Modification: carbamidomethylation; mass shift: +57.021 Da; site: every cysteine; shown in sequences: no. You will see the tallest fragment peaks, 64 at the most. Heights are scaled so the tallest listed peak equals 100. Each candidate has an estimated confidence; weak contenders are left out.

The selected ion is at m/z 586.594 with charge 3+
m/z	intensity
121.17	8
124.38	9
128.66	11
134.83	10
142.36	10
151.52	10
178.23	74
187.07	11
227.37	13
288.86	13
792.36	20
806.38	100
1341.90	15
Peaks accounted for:
y6	806.38
b2	187.07
b8	792.36
Potential peptides: {"DASQHGPVCPQYNER": 0.60}

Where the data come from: Species in the dataset: Spodoptera frugiperda and Trichoplusia ni. The sample was digested using trypsin. Charge deconvolution was applied to those fragments whose charge was readable.